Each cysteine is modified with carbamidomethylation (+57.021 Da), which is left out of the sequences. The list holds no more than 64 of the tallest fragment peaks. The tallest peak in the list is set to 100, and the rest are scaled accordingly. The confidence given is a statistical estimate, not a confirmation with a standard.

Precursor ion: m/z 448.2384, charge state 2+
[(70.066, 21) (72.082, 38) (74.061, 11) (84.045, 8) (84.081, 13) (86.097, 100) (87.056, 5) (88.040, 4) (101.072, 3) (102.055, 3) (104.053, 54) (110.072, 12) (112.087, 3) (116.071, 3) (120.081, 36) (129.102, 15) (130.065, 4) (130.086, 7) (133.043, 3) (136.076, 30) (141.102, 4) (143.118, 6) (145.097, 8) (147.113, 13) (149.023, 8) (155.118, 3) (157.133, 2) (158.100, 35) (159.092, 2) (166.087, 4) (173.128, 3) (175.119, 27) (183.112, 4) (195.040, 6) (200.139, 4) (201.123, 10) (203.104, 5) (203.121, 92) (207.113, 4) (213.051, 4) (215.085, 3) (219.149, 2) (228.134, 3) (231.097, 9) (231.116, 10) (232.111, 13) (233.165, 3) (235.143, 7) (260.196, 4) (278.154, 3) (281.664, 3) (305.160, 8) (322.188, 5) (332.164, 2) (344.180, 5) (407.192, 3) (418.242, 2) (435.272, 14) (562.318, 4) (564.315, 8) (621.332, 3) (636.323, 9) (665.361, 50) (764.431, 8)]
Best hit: MVTELFR, 0.99
PTMs: none | Elemental formula: C40H66N10O11S | Error: -1.2 ppm | Bonds covered: 6 of 6 | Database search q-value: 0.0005 | Residues whose order the peaks leave open: none
Annotation:
* 175.12 = y1
* 322.19 = y2
* 435.27 = y3
* 564.32 = y4
* 665.36 = y5
* 764.43 = y6
* 231.12 = b2
* 332.16 = b3
* 305.16 = y2-17
* 418.24 = y3-17
* 203.12 = a2
* 173.13 = VT-28 internal
* 183.11 = VT-18 internal
* 201.12 = VT internal
* 203.10 = TE-28 internal
* 231.10 = TE internal
* 344.18 = TEL internal
* 72.08 = immonium V
* 74.06 = immonium T
* 84.05 = immonium E-18
* 86.10 = immonium L/I
* 102.06 = immonium E
* 104.05 = immonium M
* 112.09 = immonium R-17
* 120.08 = immonium F

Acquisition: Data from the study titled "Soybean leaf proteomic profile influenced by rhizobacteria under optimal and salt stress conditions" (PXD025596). Organism of origin: Glycine max. Protein cleavage by trypsin. Analysis was carried out on Q Exactive HF.